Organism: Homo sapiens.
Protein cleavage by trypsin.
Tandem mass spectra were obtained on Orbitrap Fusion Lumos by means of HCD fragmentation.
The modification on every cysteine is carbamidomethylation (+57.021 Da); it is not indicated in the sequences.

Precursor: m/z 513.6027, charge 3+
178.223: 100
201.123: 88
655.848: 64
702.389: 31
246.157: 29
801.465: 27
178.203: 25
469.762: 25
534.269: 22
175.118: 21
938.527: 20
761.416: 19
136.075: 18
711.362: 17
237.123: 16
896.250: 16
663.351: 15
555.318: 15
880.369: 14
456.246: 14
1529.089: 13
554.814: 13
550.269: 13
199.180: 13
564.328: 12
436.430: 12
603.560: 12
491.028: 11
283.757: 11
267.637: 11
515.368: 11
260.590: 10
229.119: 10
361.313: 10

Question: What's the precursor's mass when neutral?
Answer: Subtract 1.00728 from the m/z and multiply the result by 3: 1537.786 Da.

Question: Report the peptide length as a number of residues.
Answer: Peptide length = 13 residues.

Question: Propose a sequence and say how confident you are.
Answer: {"DLSDGIHVVK[+114.0429]DAR": 0.99}

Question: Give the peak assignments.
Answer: y1 175.118; a2 201.123; b2 229.119; y2 246.157; y7^2+ 469.762; y9^2+ 554.814; y9^2+ M+1 555.318; y11^2+ 655.848; y5 702.389; y6 801.465; y7 938.527

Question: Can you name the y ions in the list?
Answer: y1, y2, y5, y6, y7, y9 and y11.

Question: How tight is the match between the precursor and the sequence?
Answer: Theory gives m/z 513.6022; the error is then +0.9 ppm.

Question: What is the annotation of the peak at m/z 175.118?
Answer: The ion observed at m/z 175.118 is y1. It represents the last residue (R), charge 1+.